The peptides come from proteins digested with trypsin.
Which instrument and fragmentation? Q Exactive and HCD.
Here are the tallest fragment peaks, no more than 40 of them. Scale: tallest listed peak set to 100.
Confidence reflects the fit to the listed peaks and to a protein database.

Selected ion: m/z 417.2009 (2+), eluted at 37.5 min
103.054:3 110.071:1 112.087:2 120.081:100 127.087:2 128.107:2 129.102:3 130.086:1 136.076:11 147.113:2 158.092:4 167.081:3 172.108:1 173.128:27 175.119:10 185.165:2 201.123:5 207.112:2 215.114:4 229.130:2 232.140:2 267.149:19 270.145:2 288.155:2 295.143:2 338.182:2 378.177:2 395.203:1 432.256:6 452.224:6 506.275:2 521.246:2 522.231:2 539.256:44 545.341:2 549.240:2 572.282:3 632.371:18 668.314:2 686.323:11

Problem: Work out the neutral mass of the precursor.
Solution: 832.387 Da, from (m/z − 1.00728) × 2.

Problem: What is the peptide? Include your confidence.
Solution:
1. FFSGYGR | secure, 99%

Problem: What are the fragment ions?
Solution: 175.119 y1 | 232.140 y2 | 395.203 y3 | 452.224 y4 | 539.256 y5 | 686.323 y6 | 295.143 b2 | 158.092 y1-NH3 | 215.114 y2-NH3 | 378.177 y3-NH3 | 521.246 y5-H2O | 522.231 y5-NH3 | 668.314 y6-H2O | 267.149 a2 | 112.087 immonium R-NH3 | 120.081 immonium F | 136.076 immonium Y
Likely interfering peptide: SISISVAR/2 at m/z 416.75, with 201.123 b2 | 288.155 b3 | 432.256 y4 | 545.341 y5 | 632.371 y6